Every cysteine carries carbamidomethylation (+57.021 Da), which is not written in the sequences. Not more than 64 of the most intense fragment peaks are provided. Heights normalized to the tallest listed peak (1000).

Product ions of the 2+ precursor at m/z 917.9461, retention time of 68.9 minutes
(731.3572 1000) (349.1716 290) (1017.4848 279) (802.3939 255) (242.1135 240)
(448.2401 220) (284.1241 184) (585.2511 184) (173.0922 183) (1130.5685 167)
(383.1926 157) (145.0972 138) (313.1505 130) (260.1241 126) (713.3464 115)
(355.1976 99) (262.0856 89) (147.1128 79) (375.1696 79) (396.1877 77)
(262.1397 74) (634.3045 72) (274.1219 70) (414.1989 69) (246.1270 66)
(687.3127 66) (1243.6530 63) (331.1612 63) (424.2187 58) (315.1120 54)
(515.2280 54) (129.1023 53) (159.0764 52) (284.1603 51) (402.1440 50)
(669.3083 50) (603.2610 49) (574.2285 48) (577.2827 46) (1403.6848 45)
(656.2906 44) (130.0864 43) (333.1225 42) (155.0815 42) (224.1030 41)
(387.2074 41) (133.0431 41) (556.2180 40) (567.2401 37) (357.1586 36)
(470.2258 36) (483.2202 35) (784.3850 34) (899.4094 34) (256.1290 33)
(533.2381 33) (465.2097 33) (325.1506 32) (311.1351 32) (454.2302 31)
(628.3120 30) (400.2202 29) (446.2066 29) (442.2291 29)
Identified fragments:
- y1-H2O+, 129.1023
- y1-NH3+, 130.0864
- imm C(cam), 133.0431
- a2+, 145.0972
- y1+, 147.1128
- b2-H2O+, 155.0815
- int AS, 159.0764
- b2+, 173.0922
- b3-H2O+, 242.1135
- int CL-CO, 246.1270
- b3+, 260.1241
- int TC, 262.0856
- y2+, 262.1397
- int CL, 274.1219
- int PGE, 284.1241
- b4-H2O+, 313.1505
- int ATC-H2O, 315.1120
- b4+, 331.1612
- int ATC, 333.1225
- y3+, 349.1716
- int TCL-H2O, 357.1586
- int TCL, 375.1696
- int PGEV, 383.1926
- int CLL, 387.2074
- int LTNA, 400.2202
- b5-H2O+, 414.1989
- int ATCL, 446.2066
- y4+, 448.2401
- int PGEVS, 470.2258
- b6-H2O+, 574.2285
- y5+, 577.2827
- int PGEVSD, 585.2511
- y6+, 634.3045
- b7-H2O+, 687.3127
- y7-H2O+, 713.3464
- y7+, 731.3572
- y8-H2O+, 784.3850
- y8+, 802.3939
- y9-NH3+, 899.4094
- y10+, 1017.4848
- y11+, 1130.5685
- y12+, 1243.6530
- y13+, 1403.6848
Call: TASATCLLTNAPGEVSDK
Est. probability: 99%
Modifications: only the fixed ones; Mass error: -0.1 ppm; Explained intensity: 85%; Bond coverage: 15 of 17; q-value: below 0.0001; Organism: Staphylococcus aureus; Observed mass: 1833.878 Da

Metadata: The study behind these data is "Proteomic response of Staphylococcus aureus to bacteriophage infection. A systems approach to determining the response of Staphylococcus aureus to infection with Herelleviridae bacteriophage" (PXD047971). This sample is of Staphylococcus aureus origin. Sample conditions: strain: SA191REV (sequence type 239); material: cells; medium: LB. The digesting enzyme was trypsin. Mass spectrometer: Q Exactive HF.